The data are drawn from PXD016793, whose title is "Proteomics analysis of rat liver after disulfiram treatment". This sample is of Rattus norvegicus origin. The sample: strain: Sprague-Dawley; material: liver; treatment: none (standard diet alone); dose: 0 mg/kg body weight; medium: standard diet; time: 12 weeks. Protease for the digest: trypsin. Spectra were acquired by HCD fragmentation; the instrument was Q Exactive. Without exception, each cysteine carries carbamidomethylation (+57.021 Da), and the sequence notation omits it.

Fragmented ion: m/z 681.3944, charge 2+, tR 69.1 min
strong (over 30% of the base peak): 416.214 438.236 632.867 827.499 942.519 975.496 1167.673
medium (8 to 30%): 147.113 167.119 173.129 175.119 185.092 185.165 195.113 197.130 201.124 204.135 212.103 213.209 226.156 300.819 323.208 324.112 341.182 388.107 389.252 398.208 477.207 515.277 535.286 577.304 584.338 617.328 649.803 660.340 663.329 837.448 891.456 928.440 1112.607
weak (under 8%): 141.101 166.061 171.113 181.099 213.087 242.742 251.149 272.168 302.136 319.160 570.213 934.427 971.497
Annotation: 167.119 a2 | 175.119 y1 | 195.113 b2 | 323.208 internal PPK | 341.182 internal PKD | 389.252 y3 | 438.236 internal PPKD | 535.286 b5 | 584.338 y10++ | 632.867 y11++ | 827.499 y7 | 942.519 y8 | 1167.673 y10
Rank 1: PPPKDPVIETIR
Probability: 0.99
Formula: C62H104N16O18; Monoisotopic mass: 1360.7715 Da; Cleavages seen: 6 of 11; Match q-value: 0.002; Specificity: one end was not made by the enzyme; Order not fixed by the main ion series: P3-K4, P6-E9, T10-I11